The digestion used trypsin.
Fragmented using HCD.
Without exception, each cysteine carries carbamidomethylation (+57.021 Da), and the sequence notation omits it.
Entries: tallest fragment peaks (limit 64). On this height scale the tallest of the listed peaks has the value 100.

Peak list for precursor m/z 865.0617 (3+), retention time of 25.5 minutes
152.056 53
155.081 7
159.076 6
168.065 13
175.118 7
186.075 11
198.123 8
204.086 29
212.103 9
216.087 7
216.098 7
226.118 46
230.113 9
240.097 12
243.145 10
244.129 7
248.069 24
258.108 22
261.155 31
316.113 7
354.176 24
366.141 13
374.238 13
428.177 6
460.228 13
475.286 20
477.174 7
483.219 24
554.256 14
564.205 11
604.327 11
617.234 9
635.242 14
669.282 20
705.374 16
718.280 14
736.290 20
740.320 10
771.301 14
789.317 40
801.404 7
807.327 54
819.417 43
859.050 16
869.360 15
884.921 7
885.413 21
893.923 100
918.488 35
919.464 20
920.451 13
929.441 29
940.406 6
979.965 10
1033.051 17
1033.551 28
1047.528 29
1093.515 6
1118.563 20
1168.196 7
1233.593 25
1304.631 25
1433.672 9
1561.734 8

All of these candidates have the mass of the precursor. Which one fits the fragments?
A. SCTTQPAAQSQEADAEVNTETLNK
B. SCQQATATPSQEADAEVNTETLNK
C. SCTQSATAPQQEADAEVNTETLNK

Best fit: C

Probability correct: 99%
Interpreted peaks: 261.155 y2; 374.238 y3; 475.286 y4; 604.327 y5; 705.374 y6; 819.417 y7; 918.488 y8; 1047.528 y9; 1118.563 y10; 1233.593 y11; 1304.631 y12; 1433.672 y13; 1561.734 y14; 893.923 y16^2; 929.441 y17^2; 979.965 y18^2; 248.069 b2; 477.174 b4; 564.205 b5; 635.242 b6; 736.290 b7; 807.327 b8; 243.145 y2-H2O; 244.129 y2-NH3; 801.404 y7-H2O; 884.921 y16-H2O^2; 885.413 y16-NH3^2; 617.234 b6-H2O; 718.280 b7-H2O; 789.317 b8-H2O; 859.050 prec-H2O^3; 159.076 int. SA; 198.123 int. PQ-CO; 212.103 int. TQ-H2O; 216.098 int. QS; 226.118 int. PQ; 230.113 int. TQ; 240.097 int. QE-H2O; 258.108 int. QE; 316.113 int. EAD; 354.176 int. PQQ; 483.219 int. PQQE; 554.256 int. PQQEA; 669.282 int. PQQEAD